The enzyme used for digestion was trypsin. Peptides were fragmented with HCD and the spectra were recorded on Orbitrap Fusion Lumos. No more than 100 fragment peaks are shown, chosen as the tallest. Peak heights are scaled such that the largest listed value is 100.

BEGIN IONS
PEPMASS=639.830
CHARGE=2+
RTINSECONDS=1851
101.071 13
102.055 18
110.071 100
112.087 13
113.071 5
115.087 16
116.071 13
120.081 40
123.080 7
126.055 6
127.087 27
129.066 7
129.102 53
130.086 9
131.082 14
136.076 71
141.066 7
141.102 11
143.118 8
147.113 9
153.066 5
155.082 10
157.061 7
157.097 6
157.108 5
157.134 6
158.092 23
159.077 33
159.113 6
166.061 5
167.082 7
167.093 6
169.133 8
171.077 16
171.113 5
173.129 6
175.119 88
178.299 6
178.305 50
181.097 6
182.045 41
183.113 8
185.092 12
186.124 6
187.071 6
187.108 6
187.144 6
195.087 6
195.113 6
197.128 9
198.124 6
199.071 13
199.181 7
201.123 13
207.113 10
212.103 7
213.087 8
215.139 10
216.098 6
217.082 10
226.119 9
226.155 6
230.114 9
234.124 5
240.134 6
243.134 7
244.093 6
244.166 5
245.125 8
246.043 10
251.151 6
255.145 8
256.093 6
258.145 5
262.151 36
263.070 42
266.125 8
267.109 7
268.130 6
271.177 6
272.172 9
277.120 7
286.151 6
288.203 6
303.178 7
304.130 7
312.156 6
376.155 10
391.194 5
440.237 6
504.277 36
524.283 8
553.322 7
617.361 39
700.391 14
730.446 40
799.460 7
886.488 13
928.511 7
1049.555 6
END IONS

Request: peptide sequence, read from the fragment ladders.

Precursor: m/z 639.830; charge: 2+; neutral mass: 1277.645 Da.

Start at 19.018 (water plus a proton) and follow the y series from the C-terminus:
y1 175.119: +156.101 = R
y2 303.178: +128.059 = Q
y3 440.237: +137.059 = H
y4 553.322: +113.085 = L/I
y5 700.391: +147.069 = F
y6 799.460: +99.069 = V
y7 886.488: +87.028 = S
y8 1049.555: +163.067 = Y
Gap from the last y ion to MH+: 229.10 = possibly Q + T

b series, N-terminal end first, starting from the mass of a proton (1.007):
b2 159.077: +158.070 = possibly A + S, or G + T
b3 230.114: +71.037 = A

These singly charged ions give only part of the sequence: [gap 158.070]AYSVFLHQR. L is written for L/I.

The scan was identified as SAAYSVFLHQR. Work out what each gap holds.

SA weighs 158.069, for the gap of 158.070.
The peptide's calculated mass is 1277.652 Da.

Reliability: probable
Ion assignments: 101.071 is immonium Q; 110.071 is immonium H; 112.087 is immonium R-NH3; 120.081 is immonium F; 131.082 is a2; 136.076 is immonium Y; 141.066 is b2-H2O; 157.108 is y1-H2O; 158.092 is y1-NH3; 159.077 is b2; 175.119 is y1; 212.103 is b3-H2O; 230.114 is b3; 286.151 is y2-NH3; 303.178 is y2; 440.237 is y3; 553.322 is y4; 700.391 is y5; 799.460 is y6; 886.488 is y7; 1049.555 is y8